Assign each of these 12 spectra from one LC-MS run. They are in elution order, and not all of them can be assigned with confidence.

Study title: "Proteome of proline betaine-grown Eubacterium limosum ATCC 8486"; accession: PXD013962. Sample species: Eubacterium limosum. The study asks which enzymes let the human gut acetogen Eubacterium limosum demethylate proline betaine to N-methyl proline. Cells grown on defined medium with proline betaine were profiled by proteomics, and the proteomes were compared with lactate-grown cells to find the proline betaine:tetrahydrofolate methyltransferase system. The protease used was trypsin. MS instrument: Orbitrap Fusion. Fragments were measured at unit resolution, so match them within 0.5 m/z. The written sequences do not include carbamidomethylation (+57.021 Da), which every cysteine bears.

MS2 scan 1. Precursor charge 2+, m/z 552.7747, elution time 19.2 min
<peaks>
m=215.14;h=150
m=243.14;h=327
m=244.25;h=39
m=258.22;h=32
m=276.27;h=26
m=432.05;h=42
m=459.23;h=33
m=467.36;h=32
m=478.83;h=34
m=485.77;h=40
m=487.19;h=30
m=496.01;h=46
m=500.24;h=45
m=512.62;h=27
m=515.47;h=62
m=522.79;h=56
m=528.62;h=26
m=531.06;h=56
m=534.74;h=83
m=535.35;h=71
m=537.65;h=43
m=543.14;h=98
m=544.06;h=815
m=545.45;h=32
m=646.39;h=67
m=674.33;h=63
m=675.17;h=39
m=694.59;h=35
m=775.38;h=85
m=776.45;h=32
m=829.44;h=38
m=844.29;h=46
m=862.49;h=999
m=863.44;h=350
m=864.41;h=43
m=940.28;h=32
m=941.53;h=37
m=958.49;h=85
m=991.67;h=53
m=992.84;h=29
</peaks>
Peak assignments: 276.27 [y2] | 646.39 [y5] | 775.38 [y6] | 862.49 [y7] | 243.14 [b2] | 459.23 [b4] | 829.44 [b7] | 958.49 [b8] | 258.22 [y2-18] | 500.24 [y4-17] | 941.53 [b8-17] | 215.14 [a2] | 544.06 [precursor-18(2+)] | 776.45 [y6+i] | 863.44 [y7+i]
Matches:
1) IESEQ(+0.98)QLEK (confidence 55%)
2) IESEQQ(+0.98)LEK (confidence 40%)
The site of the modification is ambiguous.

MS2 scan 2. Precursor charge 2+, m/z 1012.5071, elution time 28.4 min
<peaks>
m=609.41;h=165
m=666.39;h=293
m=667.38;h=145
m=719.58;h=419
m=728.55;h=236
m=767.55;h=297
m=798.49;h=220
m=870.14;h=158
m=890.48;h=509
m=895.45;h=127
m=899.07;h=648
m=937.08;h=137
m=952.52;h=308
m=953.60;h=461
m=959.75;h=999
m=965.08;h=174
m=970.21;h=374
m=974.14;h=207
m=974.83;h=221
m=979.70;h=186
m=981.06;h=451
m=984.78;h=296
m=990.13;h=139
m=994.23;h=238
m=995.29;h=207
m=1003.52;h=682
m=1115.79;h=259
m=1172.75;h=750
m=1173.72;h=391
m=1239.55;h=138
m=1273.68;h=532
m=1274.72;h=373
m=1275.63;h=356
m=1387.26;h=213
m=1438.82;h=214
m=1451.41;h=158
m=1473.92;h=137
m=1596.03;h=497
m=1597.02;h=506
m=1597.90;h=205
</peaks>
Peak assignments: 609.41 [y5] | 666.39 [y6] | 767.55 [y7] | 895.45 [y8] | 952.52 [y9] | 1115.79 [y10] | 1172.75 [y11] | 1273.68 [y12] | 1473.92 [y14] | 899.07 [y16(2+)] | 728.55 [y14-18(2+)] | 890.48 [b8-18] | 1239.55 [b11-17] | 667.38 [y6+i] | 1173.72 [y11+i] | 1274.72 [y12+i]
Matches:
1) LIYCSLTGYGQTGPLSHR isolated at M+1 (confidence 99%)
Monoisotopic mass: 2021.9993 Da

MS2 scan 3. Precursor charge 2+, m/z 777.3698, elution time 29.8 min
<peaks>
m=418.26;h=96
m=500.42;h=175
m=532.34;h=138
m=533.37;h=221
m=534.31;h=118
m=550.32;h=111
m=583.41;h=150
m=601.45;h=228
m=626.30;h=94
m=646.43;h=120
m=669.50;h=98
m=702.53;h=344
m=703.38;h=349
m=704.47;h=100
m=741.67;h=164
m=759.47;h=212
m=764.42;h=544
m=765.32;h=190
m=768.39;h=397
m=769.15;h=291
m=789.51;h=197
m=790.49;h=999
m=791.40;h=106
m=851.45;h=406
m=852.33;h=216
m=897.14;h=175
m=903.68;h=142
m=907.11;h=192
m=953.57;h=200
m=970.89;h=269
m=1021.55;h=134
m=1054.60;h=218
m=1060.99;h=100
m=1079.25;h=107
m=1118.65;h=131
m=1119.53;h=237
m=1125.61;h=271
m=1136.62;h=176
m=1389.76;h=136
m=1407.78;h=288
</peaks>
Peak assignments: 418.26 [y4] | 533.37 [y5] | 646.43 [y6] | 703.38 [y7] | 790.49 [y8] | 903.68 [y9] | 764.42 [b7] | 851.45 [b8] | 1021.55 [b10] | 1136.62 [b11] | 1407.78 [b14] | 1118.65 [b11-18] | 1389.76 [b14-18] | 1119.53 [y11 or b11-17] | 768.39 [precursor-18(2+)] | 704.47 [y7+i] | 765.32 [b7+i] | 791.40 [y8+i] | 852.33 [b8+i]
Matches:
1) GYDVTDLSGLDN(+0.98)GVK (confidence 95%)
Monoisotopic mass: 1552.7257 Da

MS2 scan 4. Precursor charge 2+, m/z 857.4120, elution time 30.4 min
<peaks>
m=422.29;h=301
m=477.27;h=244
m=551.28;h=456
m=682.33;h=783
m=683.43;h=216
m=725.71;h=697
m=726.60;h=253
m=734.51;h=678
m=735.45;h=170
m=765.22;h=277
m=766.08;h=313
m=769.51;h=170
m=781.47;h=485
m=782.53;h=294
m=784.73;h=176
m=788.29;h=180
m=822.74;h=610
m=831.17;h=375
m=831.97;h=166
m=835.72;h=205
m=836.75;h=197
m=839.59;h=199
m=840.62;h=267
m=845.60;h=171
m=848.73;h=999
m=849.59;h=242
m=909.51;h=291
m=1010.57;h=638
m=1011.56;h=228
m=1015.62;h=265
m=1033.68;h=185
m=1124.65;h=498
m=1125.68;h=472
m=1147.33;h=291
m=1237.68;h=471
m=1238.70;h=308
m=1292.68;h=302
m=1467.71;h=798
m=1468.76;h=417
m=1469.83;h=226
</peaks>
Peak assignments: 422.29 [y3] | 551.28 [y4] | 682.33 [y5] | 781.47 [y6] | 909.51 [y7] | 1010.57 [y8] | 1124.65 [y9] | 1237.68 [y10] | 1467.71 [y12] | 734.51 [y12(2+)] | 477.27 [b4] | 1292.68 [b11] | 1015.62 [b9-17] | 848.73 [precursor-18(2+)] | 683.43 [y5+i] | 782.53 [y6+i] | 1011.56 [y8+i] | 1238.70 [y10+i] | 1468.76 [y12+i]
Matches:
1) FVN(+0.98)DLNTQVMEFQK (confidence 85%)
2) FVNDLN(+0.98)TQVMEFQK (confidence 10%)
The site of the modification is ambiguous.
Monoisotopic mass: 1712.8080 Da

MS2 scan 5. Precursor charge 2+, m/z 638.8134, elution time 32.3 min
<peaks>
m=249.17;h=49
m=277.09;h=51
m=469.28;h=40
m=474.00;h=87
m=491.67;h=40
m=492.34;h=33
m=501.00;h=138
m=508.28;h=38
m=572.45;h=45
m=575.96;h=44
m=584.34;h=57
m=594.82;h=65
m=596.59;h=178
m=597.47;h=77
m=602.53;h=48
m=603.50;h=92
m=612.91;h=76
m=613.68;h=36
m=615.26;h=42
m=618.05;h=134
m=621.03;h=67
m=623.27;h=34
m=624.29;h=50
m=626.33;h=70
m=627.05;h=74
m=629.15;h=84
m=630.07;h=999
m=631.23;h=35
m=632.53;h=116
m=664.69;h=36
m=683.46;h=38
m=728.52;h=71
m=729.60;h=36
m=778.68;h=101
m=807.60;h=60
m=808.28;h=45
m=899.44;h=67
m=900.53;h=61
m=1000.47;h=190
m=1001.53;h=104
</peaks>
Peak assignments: 469.28 [y3] | 584.34 [y4] | 683.46 [y5] | 899.44 [y7] | 1000.47 [y8] | 501.00 [y8(2+)] | 277.09 [b2] | 808.28 [b7] | 249.17 [a2] | 630.07 [precursor-18(2+)] | 1001.53 [y8+i]
Matches:
1) LYTN(+0.98)TVDFFR (confidence 85%)
Monoisotopic mass: 1275.6136 Da

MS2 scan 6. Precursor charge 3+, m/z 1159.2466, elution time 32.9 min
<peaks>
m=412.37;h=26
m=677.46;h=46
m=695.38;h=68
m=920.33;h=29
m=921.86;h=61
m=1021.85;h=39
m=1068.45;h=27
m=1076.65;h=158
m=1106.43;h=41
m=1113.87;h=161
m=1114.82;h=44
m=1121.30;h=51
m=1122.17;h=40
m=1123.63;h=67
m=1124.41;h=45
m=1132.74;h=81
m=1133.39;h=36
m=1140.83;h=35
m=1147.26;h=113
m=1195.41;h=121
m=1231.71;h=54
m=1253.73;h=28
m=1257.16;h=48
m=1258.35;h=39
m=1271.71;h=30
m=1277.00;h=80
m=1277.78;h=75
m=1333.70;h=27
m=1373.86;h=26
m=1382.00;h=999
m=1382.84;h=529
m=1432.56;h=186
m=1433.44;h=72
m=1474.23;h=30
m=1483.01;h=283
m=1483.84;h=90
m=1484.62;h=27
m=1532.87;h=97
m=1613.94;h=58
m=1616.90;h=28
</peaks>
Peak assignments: 1113.87 [y21(2+)] | 1195.41 [y22(2+)] | 1277.00 [y23(2+)] | 1382.00 [y25(2+)] | 1483.01 [y27(2+)] | 1613.94 [y29(2+)] | 1076.65 [y29(3+)] | 412.37 [b3] | 1132.74 [b20(2+)] | 695.38 [b6-18] | 1068.45 [b9-18] | 1231.71 [b10-18] | 1123.63 [b20-18(2+)] | 1432.56 [y26(2+) or y13-17]
Matches:
1) TFYVTTPIYYPSGDLHIGHTYTTVAADTLTR isolated at M+1 (confidence 90%)
Monoisotopic mass: 3473.7143 Da

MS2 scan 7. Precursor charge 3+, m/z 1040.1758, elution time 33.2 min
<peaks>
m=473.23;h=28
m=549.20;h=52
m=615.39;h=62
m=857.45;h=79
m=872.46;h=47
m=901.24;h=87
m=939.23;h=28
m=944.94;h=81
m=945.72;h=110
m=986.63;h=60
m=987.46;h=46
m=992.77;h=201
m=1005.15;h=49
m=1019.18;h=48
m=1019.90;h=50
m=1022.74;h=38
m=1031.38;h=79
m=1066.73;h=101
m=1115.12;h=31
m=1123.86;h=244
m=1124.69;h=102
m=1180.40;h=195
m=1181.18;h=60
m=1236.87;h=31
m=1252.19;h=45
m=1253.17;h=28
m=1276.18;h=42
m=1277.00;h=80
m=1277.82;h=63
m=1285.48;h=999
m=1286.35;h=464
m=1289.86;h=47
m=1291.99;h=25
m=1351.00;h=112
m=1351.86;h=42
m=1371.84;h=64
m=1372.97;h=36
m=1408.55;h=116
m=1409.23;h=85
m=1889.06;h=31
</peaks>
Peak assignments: 1371.84 [y12] | 1889.06 [y17] | 944.94 [y17(2+)] | 1031.38 [y19(2+)] | 1066.73 [y20(2+)] | 1123.86 [y21(2+)] | 1180.40 [y22(2+)] | 1236.87 [y23(2+)] | 1285.48 [y24(2+)] | 857.45 [y24(3+)] | 1351.00 [y25(2+)] | 901.24 [y25(3+)] | 1408.55 [y26(2+)] | 939.23 [y26(3+)] | 992.77 [y27(3+)] | 549.20 [b5] | 872.46 [b8] | 1252.19 [b24(2+)] | 1276.18 [y24-18(2+)] | 1372.97 [y12+i]
Matches:
1) AACDMPIINAGDGGHEHPTQTLTDLLTIR isolated at M+1 (confidence 85%)
Monoisotopic mass: 3116.5019 Da

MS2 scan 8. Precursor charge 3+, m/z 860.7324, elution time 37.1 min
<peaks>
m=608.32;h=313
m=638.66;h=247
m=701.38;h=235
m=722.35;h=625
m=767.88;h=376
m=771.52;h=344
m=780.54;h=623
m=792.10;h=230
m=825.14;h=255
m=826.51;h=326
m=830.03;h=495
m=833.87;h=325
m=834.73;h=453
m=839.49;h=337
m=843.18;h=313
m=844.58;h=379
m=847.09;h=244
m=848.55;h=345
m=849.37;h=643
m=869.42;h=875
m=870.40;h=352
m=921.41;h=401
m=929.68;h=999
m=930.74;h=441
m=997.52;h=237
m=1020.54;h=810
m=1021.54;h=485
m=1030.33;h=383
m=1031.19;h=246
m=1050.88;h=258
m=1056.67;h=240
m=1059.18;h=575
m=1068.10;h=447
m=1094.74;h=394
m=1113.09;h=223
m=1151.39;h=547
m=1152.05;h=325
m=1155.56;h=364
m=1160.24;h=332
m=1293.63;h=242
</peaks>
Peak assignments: 608.32 [y5] | 722.35 [y6] | 869.42 [y7] | 997.52 [y8] | 1155.56 [y10] | 780.54 [y13(2+)] | 830.03 [y14(2+)] | 1068.10 [y19(2+)] | 1160.24 [y21(2+)] | 701.38 [b7] | 1020.54 [b10] | 1293.63 [b12] | 792.10 [b15(2+)] | 929.68 [b17(2+)] | 1030.33 [b19(2+)] | 638.66 [b12-18(2+)] | 847.09 [b16-18(2+)] | 870.40 [y7+i] | 1021.54 [b10+i]
Matches:
1) IFLAGAQGYVSWMGTQFNSDCAR isolated at M+1 (confidence 99%)
Monoisotopic mass: 2578.1733 Da

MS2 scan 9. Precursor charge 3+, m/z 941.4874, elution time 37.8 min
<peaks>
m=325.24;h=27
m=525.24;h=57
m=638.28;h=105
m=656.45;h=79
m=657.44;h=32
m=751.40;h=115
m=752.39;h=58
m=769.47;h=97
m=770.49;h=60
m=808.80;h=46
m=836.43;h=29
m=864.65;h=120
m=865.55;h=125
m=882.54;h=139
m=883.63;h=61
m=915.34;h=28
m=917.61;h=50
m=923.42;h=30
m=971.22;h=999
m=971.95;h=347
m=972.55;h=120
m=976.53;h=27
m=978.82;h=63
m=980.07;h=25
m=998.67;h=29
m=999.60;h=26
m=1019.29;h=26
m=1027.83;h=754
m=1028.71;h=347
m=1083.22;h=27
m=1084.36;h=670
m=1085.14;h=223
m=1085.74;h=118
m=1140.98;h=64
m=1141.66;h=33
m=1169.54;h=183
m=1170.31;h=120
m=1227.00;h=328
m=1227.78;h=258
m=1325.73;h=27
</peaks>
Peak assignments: 998.67 [y9] | 808.80 [y14(2+)] | 971.22 [y17(2+)] | 1027.83 [y18(2+)] | 1084.36 [y19(2+)] | 1140.98 [y20(2+)] | 1169.54 [y21(2+)] | 1227.00 [y22(2+)] | 656.45 [b7] | 769.47 [b8] | 882.54 [b9] | 525.24 [b6-18] | 638.28 [b7-18] | 864.65 [b9-18 or y15(2+)] | 657.44 [b7+i] | 770.49 [b8+i] | 883.63 [b9+i]
Matches:
1) EAGIDGLIIPDLPFEEN(+0.98)GEVRPIAEK (confidence 70%)

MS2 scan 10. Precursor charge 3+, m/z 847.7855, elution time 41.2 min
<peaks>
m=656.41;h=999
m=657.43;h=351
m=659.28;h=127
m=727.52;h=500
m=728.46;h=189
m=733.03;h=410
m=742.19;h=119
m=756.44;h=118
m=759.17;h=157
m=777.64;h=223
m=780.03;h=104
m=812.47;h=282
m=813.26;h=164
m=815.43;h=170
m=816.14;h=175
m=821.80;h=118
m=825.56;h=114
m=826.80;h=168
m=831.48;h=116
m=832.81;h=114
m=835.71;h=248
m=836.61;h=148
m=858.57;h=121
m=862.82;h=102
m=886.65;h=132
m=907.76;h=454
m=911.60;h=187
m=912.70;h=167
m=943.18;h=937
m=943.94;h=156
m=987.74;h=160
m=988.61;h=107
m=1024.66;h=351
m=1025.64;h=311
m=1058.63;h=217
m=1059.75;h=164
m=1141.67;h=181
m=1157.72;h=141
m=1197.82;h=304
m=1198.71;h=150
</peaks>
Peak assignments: 656.41 [y5] | 727.52 [y6] | 858.57 [y7] | 987.74 [y8] | 1058.63 [y9] | 1157.72 [y10] | 759.17 [y15(2+)] | 815.43 [y16(2+)] | 911.60 [b9] | 1024.66 [b10] | 742.19 [b16(2+)] | 777.64 [b17(2+)] | 943.18 [b20(2+)] | 1197.82 [b24(2+)] | 733.03 [b16-18(2+)] | 907.76 [y18(2+) or b19(2+)] | 657.43 [y5+i] | 728.46 [y6+i] | 988.61 [y8+i] | 1059.75 [y9+i]
Matches:
1) LINDGDVLALGGGSTVAEMAPWLLK isolated at M+1 (confidence 85%)
Monoisotopic mass: 2539.3356 Da

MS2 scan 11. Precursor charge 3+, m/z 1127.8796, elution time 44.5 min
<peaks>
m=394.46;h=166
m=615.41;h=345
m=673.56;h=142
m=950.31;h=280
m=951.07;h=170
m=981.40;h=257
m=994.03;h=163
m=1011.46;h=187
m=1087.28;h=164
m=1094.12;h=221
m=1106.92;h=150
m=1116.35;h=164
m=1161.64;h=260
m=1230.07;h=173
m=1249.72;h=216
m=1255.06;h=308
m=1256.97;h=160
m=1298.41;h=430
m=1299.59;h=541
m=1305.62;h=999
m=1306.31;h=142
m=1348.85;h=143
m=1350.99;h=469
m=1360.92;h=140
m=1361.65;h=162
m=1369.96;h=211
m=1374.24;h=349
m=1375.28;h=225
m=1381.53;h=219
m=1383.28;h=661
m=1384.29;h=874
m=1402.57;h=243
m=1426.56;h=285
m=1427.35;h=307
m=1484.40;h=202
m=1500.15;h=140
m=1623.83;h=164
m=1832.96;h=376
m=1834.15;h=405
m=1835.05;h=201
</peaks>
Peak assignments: 1832.96 [y16] | 981.40 [y17(2+)] | 1305.62 [y23(2+)] | 1426.56 [y25(2+)] | 950.31 [b9-17] | 1402.57 [b13-17] | 1348.85 [b24-18(2+)] | 1256.97 [y22(2+) or b22-18(2+)] | 1360.92 [y12 or y24-17(2+)] | 1834.15 [y16+i]
Matches:
1) TPNTDNQPVYSAMKPIFDEAYFALTGVFDK isolated at M+2 (confidence 50%)

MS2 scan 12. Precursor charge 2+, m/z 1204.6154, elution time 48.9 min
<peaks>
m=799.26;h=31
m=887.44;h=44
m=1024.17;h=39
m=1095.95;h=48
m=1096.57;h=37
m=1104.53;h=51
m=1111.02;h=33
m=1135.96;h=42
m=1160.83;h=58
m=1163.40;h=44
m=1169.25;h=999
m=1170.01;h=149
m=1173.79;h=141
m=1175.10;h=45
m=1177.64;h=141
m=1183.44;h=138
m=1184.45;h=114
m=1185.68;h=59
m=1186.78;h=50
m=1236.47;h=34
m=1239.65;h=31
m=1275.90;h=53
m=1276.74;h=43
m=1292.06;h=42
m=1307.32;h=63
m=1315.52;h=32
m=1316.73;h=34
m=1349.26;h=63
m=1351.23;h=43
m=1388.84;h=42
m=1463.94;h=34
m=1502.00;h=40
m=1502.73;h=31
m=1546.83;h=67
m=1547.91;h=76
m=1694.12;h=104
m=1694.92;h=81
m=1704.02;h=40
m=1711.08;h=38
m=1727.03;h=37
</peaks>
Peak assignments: 1160.83 [y9] | 1275.90 [y10] | 1388.84 [y11] | 1546.83 [y13] | 1694.12 [y14] | 1316.73 [b13-18] | 1502.73 [b14-18] | 1276.74 [y10+i] | 1547.91 [y13+i]
Matches:
1) AEN(+0.98)GDLLFGTIDSWLLWNLTK isolated at M+1 (confidence 80%)